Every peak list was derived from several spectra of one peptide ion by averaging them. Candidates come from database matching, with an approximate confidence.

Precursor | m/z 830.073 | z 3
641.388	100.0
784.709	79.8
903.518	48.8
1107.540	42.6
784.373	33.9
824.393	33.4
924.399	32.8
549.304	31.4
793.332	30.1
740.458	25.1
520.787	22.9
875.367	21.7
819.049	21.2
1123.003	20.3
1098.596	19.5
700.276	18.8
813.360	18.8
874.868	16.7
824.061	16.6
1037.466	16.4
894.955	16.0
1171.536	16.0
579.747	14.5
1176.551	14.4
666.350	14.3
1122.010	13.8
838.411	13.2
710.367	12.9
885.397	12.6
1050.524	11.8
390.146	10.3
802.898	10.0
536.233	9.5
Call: HHDFYLAGESYAGHYVPQLGVK
Posterior probability: 99%
Close rivals: -
Theoretical neutral mass: 2487.1971 Da; Intensity explained: 81%; Residues whose order the peaks leave open: F4-Y5, G8-S10, Y11-A12, P17-G20
Fragment annotation:
390.146  b3
520.787  y9^2+
549.304  y10^2+
641.388  y6
666.350  y12^2+
700.276  b5
740.458  y7
784.373  y21^3+
784.709  y21^3+ isotope
793.332  b14^2+
802.898  y15^2+
813.360  b6
824.061  parent-18^3+
824.393  parent-17^3+
838.411  y16^2+
874.868  b15^2+
875.367  b15^2+ isotope
894.955  y17^2+
903.518  y8
924.399  b16^2+
1107.540  y20^2+
1122.010  b20^2+
1171.536  b21^2+

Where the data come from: The sample originates from Zea mays. Fragmented using CID.